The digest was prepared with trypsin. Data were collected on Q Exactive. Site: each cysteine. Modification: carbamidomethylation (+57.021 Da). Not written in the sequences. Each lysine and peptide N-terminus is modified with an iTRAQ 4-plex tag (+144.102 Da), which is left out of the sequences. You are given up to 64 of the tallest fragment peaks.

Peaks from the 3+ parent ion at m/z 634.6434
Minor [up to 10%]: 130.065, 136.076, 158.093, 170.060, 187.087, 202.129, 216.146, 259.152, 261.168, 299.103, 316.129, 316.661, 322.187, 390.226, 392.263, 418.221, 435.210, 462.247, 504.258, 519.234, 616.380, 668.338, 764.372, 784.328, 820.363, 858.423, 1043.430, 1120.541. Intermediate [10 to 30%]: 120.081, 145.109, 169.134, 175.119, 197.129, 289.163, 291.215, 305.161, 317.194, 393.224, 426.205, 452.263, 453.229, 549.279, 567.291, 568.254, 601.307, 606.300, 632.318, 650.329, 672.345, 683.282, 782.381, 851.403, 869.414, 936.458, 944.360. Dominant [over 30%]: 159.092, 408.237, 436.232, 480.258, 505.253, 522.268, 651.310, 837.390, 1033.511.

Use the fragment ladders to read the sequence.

The precursor at m/z 634.6434, charge 3+, has a neutral mass of 1900.908 Da.

Take water plus a proton (19.018) as the start and read the y series from the C-terminus:
y1 175.119: +156.101 = R
y2 322.187: +147.068 = F
y3 393.224: +71.037 = A
y4 522.268: +129.044 = E
y5 651.310: +129.042 = E
y6 837.390: +186.080 = W
y7 936.458: +99.068 = V
y8 1033.511: +97.053 = P
y9 1120.541: +87.030 = S
End of the y ladder to MH+: 781.37 = a gap of unknown composition

Here is the b series, read from the N-terminus and starting from a proton (1.007):
b1 216.146: +215.139 = A with the terminal +144.10
b2 317.194: +101.048 = T
b3 480.258: +163.064 = Y
b4 567.291: +87.033 = S
b5 668.338: +101.047 = T
b6 782.381: +114.043 = N
b7 869.414: +87.033 = S

Assigned peptide ATYSTNSPVWEEAFR, theoretical mass 1900.908 Da.

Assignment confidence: confident, 99%
Identified fragments: y6 at 837.39 | imm(W) at 159.09 | y8 at 1033.51 | y5 at 651.31 | y4 at 522.27 | b3 at 480.26 | internal-PV-CO at 169.13 | y1 at 175.12 | y7 at 936.46 | b4-H2O at 549.28 | b5-H2O at 650.33 | b6 at 782.38 | y3 at 393.22 | b4 at 567.29 | b7-H2O at 851.40 | b7 at 869.41 | b2 at 317.19 | y2-NH3 at 305.16 | imm(F) at 120.08 | a3 at 452.26 | intact tag at 145.11 | internal-PV at 197.13 | b6-H2O at 764.37 | b5 at 668.34 | imm(Y) at 136.08 | y2 at 322.19 | y1-NH3 at 158.09 | internal-WE at 316.13 | b3-H2O at 462.25 | y9 at 1120.54 | b1 at 216.15 | y6-NH3 at 820.36 | y4-H2O at 504.26